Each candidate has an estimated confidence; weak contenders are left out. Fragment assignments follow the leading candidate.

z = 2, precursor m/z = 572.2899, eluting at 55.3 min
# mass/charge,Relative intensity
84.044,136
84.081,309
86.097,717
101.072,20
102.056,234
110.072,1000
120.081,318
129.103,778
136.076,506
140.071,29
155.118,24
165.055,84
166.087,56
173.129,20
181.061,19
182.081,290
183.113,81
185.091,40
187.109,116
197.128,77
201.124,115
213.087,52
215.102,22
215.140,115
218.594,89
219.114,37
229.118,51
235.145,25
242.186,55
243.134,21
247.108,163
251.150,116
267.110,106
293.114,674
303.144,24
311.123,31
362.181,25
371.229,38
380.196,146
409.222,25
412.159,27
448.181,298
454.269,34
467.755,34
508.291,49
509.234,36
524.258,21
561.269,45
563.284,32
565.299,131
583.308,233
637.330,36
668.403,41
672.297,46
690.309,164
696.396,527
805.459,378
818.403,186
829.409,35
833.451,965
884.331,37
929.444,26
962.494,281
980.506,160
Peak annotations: y1 (182.081); y2 (311.123); y3 (448.181); y4 (561.269); y5 (690.309); y6 (818.403); b2 (213.087); b4 (454.269); b5 (583.308); b6 (696.396); b7 (833.451); b8 (962.494); y2-H2O (293.114); y5-H2O (672.297); b5-H2O (565.299); a1 (84.044); a2 (185.091); a7 (805.459); precursor-H2O^2+ (563.284); int(TI-H2O) (197.128); int(TI) (215.140); int(IK) (242.186); int(EI) (243.134); int(IH) (251.150); int(HE) (267.110); int(EIH-H2O) (362.181); int(IKE) (371.229); int(EIH) (380.196); int(KEIH) (508.291); int(EIHE) (509.234); Imm-K-NH3 (84.081); Imm-L/I (86.097); Imm-Q (101.072); Imm-E (102.056); Imm-H (110.072); Imm-Y (136.076)
Shortlist:
1. [-17.0265]-QTIKEIHEY | 0.99
Modified residues: cyclisation to pyroglutamate on the N-terminus
Error: +3.9 ppm
Matched intensity: 76%
Cleavages seen: 7 of 8
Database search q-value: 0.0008
Source protein: Ubiquitin carboxyl-terminal hydrolase 32 (USP32, Q8NFA0)
Location: 646-654
Protein's organism: Homo sapiens

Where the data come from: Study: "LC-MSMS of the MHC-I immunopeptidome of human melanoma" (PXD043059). Taxon: Homo sapiens. Experimental condition: extract: MHC class I immunoprecipitated peptides. A protease was not used on the sample before the peptides were measured. Instrument for these spectra: orbitrap.